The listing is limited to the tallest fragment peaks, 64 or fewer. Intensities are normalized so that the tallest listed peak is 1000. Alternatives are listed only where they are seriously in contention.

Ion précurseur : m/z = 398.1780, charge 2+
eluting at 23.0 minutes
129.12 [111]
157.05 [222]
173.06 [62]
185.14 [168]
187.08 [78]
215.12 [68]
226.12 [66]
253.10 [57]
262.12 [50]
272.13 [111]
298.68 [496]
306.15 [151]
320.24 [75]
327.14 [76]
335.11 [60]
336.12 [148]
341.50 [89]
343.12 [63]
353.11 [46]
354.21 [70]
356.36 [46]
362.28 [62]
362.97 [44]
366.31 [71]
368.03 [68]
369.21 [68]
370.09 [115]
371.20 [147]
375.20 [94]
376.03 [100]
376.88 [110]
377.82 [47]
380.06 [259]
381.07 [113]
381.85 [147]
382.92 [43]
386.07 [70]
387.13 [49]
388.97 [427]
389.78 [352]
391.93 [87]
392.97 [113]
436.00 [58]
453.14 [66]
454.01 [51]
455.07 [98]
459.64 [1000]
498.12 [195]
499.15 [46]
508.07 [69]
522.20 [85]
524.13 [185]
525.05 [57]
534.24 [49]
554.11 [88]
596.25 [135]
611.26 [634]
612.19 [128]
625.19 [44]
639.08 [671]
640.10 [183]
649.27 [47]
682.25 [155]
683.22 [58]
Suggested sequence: GVDMAM[Oxidation]R (tentative); or GVDM[Oxidation]AMR (tentative)
Ion assignments, taking the likeliest candidate:
| m/z | ion |
|---|---|
| 392.97 | y3 |
| 524.13 | y4 |
| 639.08 | y5 |
| 157.05 | b2 |
| 272.13 | b3 |
| 376.03 | y3-NH3 |
| 129.12 | a2 |
| 388.97 | precursor-H2O^2+ |
| 525.05 | y4 isotope |
| 640.10 | y5 isotope |

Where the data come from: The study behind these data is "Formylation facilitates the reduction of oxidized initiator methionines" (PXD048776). Organism of origin: Escherichia coli. Experimental condition: method: C18 nanoLC, Orbitrap Fusion Lumos, positive mode, DDA CID. Enzymatic digestion was performed using trypsin. Fragmented using CID. The fragment scans are low resolution (about ±0.5 m/z).